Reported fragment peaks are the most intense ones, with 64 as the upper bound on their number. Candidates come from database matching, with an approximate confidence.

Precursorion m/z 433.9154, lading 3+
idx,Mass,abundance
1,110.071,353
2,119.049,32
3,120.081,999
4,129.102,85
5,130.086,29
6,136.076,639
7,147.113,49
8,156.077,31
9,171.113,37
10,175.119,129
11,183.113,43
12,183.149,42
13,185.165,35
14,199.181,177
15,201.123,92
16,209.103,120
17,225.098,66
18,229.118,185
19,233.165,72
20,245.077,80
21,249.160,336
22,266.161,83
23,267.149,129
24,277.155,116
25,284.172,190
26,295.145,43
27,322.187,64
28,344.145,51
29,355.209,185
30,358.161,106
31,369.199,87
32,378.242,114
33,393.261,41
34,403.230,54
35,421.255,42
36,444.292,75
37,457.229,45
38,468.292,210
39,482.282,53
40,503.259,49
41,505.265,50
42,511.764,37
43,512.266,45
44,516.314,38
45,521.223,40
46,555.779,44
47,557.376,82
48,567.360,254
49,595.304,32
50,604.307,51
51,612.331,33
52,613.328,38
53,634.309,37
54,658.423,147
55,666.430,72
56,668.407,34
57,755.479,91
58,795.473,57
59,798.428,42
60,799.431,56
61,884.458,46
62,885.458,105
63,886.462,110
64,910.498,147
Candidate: YILDEVVIAHK (prob. 0.99)
Calculated monoisotopic mass: 1298.7234 Da
Mass error: +0.7 ppm
Matched intensity: 52%
Bond coverage: 9 of 10
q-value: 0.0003
Order not shown by the fragments: Y1-I2
What each peak is: Y immonium = 136.08, H immonium = 110.07, a2 = 249.16, y5 = 567.36, y4 = 468.29, y2 = 284.17, y3 = 355.21, LD internal = 229.12, y8 = 910.50, AH internal = 209.10, b2 = 277.16, LDE internal = 358.16, LD-CO internal = 201.12, y1-H2O = 129.10, y2-H2O = 266.16, DE internal = 245.08, y6 = 666.43, IAH internal = 322.19, y7 = 795.47, DEV internal = 344.15, b4 = 505.27, y1 = 147.11, LDEV internal = 457.23, VIAH internal = 421.26, b5 = 634.31, y1-NH3 = 130.09

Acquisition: Digestion enzyme: trypsin. Acquired on Orbitrap Exploris 480 with HCD.